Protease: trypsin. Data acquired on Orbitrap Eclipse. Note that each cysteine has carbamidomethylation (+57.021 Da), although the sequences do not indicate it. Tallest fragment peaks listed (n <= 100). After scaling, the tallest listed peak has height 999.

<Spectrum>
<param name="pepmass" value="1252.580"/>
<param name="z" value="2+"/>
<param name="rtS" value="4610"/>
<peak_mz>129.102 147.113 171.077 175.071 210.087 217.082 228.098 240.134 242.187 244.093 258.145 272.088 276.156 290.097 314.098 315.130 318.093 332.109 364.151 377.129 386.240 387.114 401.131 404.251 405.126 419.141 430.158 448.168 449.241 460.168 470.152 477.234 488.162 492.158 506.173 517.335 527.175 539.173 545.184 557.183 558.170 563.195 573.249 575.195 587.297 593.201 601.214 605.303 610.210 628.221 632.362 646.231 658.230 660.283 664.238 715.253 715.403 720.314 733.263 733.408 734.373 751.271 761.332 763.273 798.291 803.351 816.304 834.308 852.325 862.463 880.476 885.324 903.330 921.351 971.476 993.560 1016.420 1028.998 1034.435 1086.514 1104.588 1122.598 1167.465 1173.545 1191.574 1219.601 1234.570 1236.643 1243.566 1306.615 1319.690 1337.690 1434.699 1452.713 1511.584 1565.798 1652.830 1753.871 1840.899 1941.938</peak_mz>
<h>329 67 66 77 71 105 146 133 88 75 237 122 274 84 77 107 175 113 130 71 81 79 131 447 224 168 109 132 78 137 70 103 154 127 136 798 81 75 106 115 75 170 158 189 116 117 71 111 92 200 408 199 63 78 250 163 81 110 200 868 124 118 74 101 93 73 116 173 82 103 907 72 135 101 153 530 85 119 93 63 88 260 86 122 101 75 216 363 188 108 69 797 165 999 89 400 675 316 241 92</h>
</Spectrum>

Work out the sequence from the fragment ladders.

The neutral mass of the precursor (m/z 1252.580, 2+) is 2503.145 Da.

y fragments, read from the C-terminus, starting with one water and one proton (19.018):
y1 147.113: +128.095 = K
y2 276.156: +129.043 = E
y3 404.251: +128.095 = K
y4 517.335: +113.084 = L/I
y5 632.362: +115.027 = D
y6 733.408: +101.046 = T
y7 880.476: +147.068 = F
y8 993.560: +113.084 = L/I
y9 1122.598: +129.038 = E
y10 1236.643: +114.045 = N
y11 1337.690: +101.047 = T
y12 1452.713: +115.023 = D
y13 1565.798: +113.085 = L/I
y14 1652.830: +87.032 = S
y15 1753.871: +101.041 = T
y16 1840.899: +87.028 = S
y17 1941.938: +101.039 = T
From the last y ion to the whole peptide (MH+): 562.21 = residues left unassigned

The b series is read from the N-terminus and starts from a proton (1.007):
b 448.168: +447.161 = residues left unassigned
b 563.195: +115.027 = D
b 664.238: +101.043 = T
b 751.271: +87.033 = S
b 852.325: +101.054 = T
b 1167.465: +315.140 = possibly E + W
b 1511.584: +344.119 = residues left unassigned

Result: <447.161>DTSTSLDTNELFTDLKEK, incomplete where a mass is shown. Any L could be I.

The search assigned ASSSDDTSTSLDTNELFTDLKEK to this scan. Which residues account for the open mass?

447.161 = ASSSD (calculated 447.160)
The peptide's calculated mass is 2503.145 Da.

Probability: 0.99
Fragment assignments: y12 = 1452.71; y7 = 880.48; y6 = 733.41; y4 = 517.34; y11 = 1337.69; y14 = 1652.83; y8 = 993.56; y3 = 404.25; y5 = 632.36; y13 = 1565.80; y10 = 1236.64; y1-H2O = 129.10; y15 = 1753.87; y2 = 276.16; y9 = 1122.60; b7 = 664.24; y16 = 1840.90; y2-H2O = 258.15; SSDD internal = 405.13; b8-H2O = 733.26; b7-H2O = 646.23; prec-H2O 2+ = 1243.57; SDD internal = 318.09; b9-H2O = 834.31; b6 = 563.20; SDDT internal = 419.14; y12-H2O = 1434.70; y17 2+ = 971.48; b3-H2O = 228.10; DTNE internal = 460.17; b5 = 448.17; FTD internal = 364.15; y21 2+ = 1173.55; SSD-H2O internal = 272.09; y18 2+ = 1029.00; b8 = 751.27; DDT internal = 332.11; b5-H2O = 430.16; b4-H2O = 315.13; b6-H2O = 545.18; DT internal = 217.08; y7-H2O = 862.46; LFTD internal = 477.23; b10-H2O = 921.35; b11-H2O = 1034.44; y17 = 1941.94; b15 = 1511.58; LK internal = 242.19; y9-H2O = 1104.59; b12 = 1167.47; SSD internal = 290.10; b9 = 852.33; y3-H2O = 386.24; y6-H2O = 715.40; DDT-H2O internal = 314.10; SS internal = 175.07; NE internal = 244.09; y10-NH3 = 1219.60; SSSD internal = 377.13; y11-H2O = 1319.69; y1 = 147.11; y19 2+ = 1086.51